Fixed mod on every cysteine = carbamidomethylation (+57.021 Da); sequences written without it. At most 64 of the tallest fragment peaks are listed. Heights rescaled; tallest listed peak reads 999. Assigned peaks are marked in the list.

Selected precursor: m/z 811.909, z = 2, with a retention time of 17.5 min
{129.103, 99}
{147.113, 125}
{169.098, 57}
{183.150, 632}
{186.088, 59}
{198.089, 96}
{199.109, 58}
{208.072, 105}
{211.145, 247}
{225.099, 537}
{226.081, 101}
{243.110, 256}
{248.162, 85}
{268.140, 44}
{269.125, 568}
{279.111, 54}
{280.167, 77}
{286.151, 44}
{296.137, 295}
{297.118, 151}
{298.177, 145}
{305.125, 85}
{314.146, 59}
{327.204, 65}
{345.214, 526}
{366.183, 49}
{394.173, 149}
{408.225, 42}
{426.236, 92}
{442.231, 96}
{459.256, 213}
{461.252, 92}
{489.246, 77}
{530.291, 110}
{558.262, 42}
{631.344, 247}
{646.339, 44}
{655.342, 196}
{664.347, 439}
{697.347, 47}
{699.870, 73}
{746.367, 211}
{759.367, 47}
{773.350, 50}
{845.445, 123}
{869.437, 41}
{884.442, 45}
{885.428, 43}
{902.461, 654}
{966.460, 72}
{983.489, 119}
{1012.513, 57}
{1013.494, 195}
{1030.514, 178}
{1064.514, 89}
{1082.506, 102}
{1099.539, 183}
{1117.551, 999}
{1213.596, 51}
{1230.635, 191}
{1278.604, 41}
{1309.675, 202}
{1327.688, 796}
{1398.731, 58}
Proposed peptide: no peptide assigned

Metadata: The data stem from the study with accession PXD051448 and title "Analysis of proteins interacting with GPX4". Sample species: Homo sapiens. Sample details: strain: A375; material: cell lysate; genotype: empty vector; extract: anti-Flag immunoprecipitation. The protease used was trypsin. Data were collected with HCD fragmentation on LTQ Orbitrap.